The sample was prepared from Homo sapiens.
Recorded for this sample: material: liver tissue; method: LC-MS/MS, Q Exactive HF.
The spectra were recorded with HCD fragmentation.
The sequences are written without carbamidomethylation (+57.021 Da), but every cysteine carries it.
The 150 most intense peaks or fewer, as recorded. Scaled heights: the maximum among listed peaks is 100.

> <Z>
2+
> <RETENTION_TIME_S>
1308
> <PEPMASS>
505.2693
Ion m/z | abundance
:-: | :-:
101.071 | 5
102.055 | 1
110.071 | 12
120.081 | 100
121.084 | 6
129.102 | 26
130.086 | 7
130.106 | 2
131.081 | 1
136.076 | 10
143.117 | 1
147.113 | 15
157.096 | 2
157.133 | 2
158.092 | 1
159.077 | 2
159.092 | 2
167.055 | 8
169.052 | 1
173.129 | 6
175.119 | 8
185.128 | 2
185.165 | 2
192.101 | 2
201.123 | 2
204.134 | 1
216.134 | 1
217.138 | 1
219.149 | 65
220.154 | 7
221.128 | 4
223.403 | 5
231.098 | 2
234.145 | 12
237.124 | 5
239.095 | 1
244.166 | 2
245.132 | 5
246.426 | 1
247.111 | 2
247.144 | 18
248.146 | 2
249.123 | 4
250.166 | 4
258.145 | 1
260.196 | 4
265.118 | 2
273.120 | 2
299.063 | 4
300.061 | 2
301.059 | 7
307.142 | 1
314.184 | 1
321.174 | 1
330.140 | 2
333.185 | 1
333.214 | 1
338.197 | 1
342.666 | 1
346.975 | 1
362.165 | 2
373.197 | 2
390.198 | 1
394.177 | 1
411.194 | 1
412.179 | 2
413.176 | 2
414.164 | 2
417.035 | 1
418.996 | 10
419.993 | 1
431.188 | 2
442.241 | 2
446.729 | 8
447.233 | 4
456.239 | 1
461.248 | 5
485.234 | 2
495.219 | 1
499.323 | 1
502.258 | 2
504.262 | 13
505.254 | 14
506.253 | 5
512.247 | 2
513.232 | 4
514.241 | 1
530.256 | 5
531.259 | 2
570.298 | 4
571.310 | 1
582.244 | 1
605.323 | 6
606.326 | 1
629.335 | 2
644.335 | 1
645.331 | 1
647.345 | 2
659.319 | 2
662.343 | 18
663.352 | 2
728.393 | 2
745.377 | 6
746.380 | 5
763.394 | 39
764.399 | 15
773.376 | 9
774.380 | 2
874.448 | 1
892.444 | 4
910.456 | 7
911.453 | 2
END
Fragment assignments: y1 +K (147.113), y2 +S (234.145), y3 +V (333.214), y6 +TGN (605.323), y7 +G (662.343), y8 +T (763.394), y9 +F (910.456), b2 +VF (247.144), y1-H2O (129.102), y1-NH3 (130.086), y2-H2O (216.134), y7-H2O (644.335), y8-H2O (745.377), y8-H2O^2+ (373.197), y9-H2O (892.444), y9-H2O^2+ (446.729), b7-H2O (659.319), a2 (219.149), int. TG-CO (131.081), int. TG (159.077), int. FT-CO (221.128), int. FT (249.123), int. TGN (273.120), int. GTGN (330.140), imm. F (120.081), imm. F M+1 (121.084), y1-H2O M+1 (130.106), a2 M+1 (220.154), b2 M+1 (248.146), y9-H2O^2+ M+1 (447.233), y6 M+1 (606.326), y7 M+1 (663.352), y8-H2O M+1 (746.380), y8 M+1 (764.399), y9 M+1 (911.453)
Sequence: VFTGTGNVSK
Reliability: 0.99
PTMs: none
Error: +0.0 ppm
Intensity explained: 63%
Protein: Alpha-aminoadipic semialdehyde synthase, mitochondrial (AASS, Q9UDR5)
Observed mass: 1008.524 Da